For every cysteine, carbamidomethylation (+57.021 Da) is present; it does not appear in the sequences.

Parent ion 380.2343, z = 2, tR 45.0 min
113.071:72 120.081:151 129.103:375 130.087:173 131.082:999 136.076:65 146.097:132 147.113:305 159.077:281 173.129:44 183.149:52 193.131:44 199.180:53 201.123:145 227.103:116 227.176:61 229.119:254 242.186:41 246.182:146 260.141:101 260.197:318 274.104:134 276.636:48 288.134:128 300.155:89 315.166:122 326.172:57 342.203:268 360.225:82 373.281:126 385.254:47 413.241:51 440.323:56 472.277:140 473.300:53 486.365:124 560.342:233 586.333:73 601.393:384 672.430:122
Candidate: SADLLLK (leaning, 80%); else SADIIIK (doubtful, 15%)
Measured neutral mass: 758.454 Da
Interpreted peaks under the best match:
* 147.113 = y1
* 260.197 = y2
* 373.281 = y3
* 486.365 = y4
* 601.393 = y5
* 672.430 = y6
* 159.077 = b2
* 274.104 = b3
* 129.103 = y1-H2O
* 130.087 = y1-NH3
* 242.186 = y2-H2O
* 131.082 = a2
* 199.180 = internal-LL-CO
* 201.123 = internal-DL-CO
* 227.176 = internal-LL
* 229.119 = internal-DL
* 300.155 = internal-ADL
* 342.203 = internal-DLL
* 413.241 = internal-ADLL

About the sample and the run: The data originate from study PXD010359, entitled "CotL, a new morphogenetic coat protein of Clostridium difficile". organism=Clostridioides difficile 630. Recorded for this sample: strain: 630; material: spores; extract: total spore proteins, urea 8 M. Proteins were subjected to digestion with trypsin. Fragmentation was carried out by HCD, with Q Exactive HF as the instrument.